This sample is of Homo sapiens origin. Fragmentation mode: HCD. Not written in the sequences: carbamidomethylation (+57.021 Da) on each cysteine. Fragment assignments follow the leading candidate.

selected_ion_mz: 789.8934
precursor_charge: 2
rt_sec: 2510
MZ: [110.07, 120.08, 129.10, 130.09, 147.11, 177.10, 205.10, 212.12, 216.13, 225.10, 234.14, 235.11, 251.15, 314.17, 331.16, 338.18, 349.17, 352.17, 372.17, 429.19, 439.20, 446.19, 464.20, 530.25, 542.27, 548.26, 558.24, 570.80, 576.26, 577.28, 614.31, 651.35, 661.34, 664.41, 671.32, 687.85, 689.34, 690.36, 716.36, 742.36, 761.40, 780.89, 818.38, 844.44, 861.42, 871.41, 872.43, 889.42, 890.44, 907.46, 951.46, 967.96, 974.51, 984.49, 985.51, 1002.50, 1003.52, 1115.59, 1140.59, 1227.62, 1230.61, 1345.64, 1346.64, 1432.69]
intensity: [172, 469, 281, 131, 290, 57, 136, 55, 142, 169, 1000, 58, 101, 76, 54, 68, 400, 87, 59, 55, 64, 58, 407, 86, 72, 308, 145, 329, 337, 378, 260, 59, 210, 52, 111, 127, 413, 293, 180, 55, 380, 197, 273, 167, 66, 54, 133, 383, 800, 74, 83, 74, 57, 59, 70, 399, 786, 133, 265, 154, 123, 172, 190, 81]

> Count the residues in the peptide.
Length: 14 residues.

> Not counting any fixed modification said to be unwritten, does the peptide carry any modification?
No reportable modification.

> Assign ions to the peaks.
- 147.11: y1 +K
- 234.14: y2 +S
- 349.17: y3 +D
- 464.20: y4 +D
- 577.28: y5 +L
- 761.40: y7 +AL
- 890.44: y8 +E
- 1003.52: y9 +L
- 1140.59: y10 +H
- 570.80: y10^2+
- 1227.62: y11 +S
- 614.31: y11^2+
- 687.85: y12^2+ +F
- 716.36: y13^2+ +G
- 205.10: b2 +FG
- 352.17: b3 +F
- 439.20: b4 +S
- 576.26: b5 +H
- 689.34: b6 +L
- 818.38: b7 +E
- 889.42: b8 +A
- 1002.50: b9 +L
- 1115.59: b10 +L
- 1230.61: b11 +D
- 1345.64: b12 +D
- 129.10: y1-H2O
- 130.09: y1-NH3
- 216.13: y2-H2O
- 331.16: y3-H2O
- 446.19: y4-H2O
- 872.43: y8-H2O
- 985.51: y9-H2O
- 558.24: b5-H2O
- 871.41: b8-H2O
- 984.49: b9-H2O
- 177.10: a2
- 548.26: a5
- 661.34: a6
- 974.51: a9
- 780.89: p-H2O^2+
- 225.10: internal-SH
- 235.11: internal-FS
- 251.15: internal-HL
- 314.17: internal-LEA
- 338.18: internal-SHL
- 372.17: internal-FSH
- 429.19: internal-GFSH
- 110.07: H immonium
- 120.08: F immonium
- 1346.64: b12 13C

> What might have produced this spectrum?
FGFSHLEALLDDSK
Confidence in the match: 99%

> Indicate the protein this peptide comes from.
Ubiquitin thioesterase OTUB1 (OTUB1, Q96FW1), residues 96 to 109.

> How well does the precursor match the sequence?
Expected m/z 789.8936; deviation -0.2 ppm.